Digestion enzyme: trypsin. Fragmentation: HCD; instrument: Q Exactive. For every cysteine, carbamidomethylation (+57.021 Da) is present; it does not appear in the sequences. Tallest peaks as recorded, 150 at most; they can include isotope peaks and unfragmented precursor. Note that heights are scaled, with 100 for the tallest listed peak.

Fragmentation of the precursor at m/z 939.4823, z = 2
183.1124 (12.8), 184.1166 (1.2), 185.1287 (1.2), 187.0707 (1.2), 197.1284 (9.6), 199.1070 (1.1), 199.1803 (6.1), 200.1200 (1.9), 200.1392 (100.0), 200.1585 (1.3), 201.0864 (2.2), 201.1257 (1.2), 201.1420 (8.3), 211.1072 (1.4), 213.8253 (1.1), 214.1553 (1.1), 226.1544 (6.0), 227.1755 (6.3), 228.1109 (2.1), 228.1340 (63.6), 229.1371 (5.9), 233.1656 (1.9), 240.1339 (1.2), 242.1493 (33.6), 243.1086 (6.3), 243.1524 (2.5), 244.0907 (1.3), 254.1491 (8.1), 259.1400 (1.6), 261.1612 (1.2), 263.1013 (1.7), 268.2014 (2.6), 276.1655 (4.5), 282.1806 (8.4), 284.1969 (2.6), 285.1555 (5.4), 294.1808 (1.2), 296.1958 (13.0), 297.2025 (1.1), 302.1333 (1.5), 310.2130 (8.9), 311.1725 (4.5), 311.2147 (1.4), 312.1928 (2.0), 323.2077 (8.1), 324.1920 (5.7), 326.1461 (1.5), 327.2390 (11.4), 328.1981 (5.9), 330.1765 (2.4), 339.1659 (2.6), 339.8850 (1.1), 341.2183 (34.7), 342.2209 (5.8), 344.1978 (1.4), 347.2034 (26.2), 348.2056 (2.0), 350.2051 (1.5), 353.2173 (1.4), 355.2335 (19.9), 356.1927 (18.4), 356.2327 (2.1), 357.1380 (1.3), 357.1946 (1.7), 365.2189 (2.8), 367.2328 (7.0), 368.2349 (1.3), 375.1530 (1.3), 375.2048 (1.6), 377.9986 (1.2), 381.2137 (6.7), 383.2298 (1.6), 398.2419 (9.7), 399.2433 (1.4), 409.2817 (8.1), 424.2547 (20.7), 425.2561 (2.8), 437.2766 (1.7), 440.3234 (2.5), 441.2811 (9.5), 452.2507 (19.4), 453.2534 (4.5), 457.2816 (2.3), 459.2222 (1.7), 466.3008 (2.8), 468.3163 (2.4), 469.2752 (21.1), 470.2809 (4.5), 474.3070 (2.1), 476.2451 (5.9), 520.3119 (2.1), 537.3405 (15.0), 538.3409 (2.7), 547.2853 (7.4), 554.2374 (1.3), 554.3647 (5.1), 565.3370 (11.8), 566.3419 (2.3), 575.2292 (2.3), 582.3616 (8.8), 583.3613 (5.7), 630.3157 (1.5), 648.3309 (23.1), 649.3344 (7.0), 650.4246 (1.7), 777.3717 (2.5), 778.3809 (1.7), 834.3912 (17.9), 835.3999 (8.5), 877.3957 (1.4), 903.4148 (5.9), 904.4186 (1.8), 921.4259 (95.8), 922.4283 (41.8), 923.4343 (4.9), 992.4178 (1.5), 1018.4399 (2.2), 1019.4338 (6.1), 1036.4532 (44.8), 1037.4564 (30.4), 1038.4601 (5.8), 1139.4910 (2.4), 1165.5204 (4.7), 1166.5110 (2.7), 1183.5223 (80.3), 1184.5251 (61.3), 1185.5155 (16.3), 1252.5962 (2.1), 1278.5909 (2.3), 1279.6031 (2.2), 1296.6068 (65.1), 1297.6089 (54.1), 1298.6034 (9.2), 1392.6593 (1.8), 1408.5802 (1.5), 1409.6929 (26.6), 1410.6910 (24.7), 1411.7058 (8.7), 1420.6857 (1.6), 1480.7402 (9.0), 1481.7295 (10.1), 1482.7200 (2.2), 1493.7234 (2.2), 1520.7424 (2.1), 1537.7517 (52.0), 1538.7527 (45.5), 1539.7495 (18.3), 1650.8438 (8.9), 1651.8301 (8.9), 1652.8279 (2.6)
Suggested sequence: NLIGALLFDSGETAEATR (secure)
PTMs: none
Molecular formula: C81H132N22O29
Calculated mass: 1876.9531 Da
Observed mass: 1876.950 Da
Residues the ladder does not order: N1-L2, T17-R18
Assigned peaks: 276.1655 y2, 347.2034 y3, 476.2451 y4, 547.2853 y5, 648.3309 y6, 777.3717 y7, 834.3912 y8, 921.4259 y9, 1036.4532 y10, 1183.5223 y11, 1296.6068 y12, 1409.6929 y13, 1480.7402 y14, 1537.7517 y15, 1650.8438 y16, 228.1340 b2, 341.2183 b3, 398.2419 b4, 469.2752 b5, 582.3616 b6, 259.1400 y2-NH3, 330.1765 y3-NH3, 459.2222 y4-NH3, 630.3157 y6-H2O, 903.4148 y9-H2O, 1018.4399 y10-H2O, 1019.4338 y10-NH3, 1165.5204 y11-H2O, 1278.5909 y12-H2O, 1392.6593 y13-NH3, 211.1072 b2-NH3, 323.2077 b3-H2O, 324.1920 b3-NH3, 381.2137 b4-NH3, 452.2507 b5-NH3, 565.3370 b6-NH3, 200.1392 a2, 441.2811 a5, 554.3647 a6, 185.1287 int AL, 187.0707 int GE, 199.1803 int LI-CO, 201.0864 int AE, 227.1755 int LI, 233.1656 int LF-CO, 242.1493 int IGA, 261.1612 int LF, 263.1013 int FD, 284.1969 int LIG, 302.1333 int ETA, 355.2335 int LIGA, 375.1530 int SGET, 229.1371 b2 isotope, 243.1524 int IGA isotope, 342.2209 b3 isotope, 348.2056 y3 isotope, 399.2433 b4 isotope, 453.2534 b5-NH3 isotope, 470.2809 b5 isotope, 566.3419 b6-NH3 isotope, 583.3613 b6 isotope, 649.3344 y6 isotope, 778.3809 y7 isotope, 835.3999 y8 isotope, 904.4186 y9-H2O isotope, 922.4283 y9 isotope, 923.4343 y9 2nd isotope, 1037.4564 y10 isotope, 1038.4601 y10 2nd isotope, 1184.5251 y11 isotope, 1279.6031 y12-H2O isotope, 1297.6089 y12 isotope, 1298.6034 y12 2nd isotope, 1410.6910 y13 isotope, 1411.7058 y13 2nd isotope, 1538.7527 y15 isotope, 1539.7495 y15 2nd isotope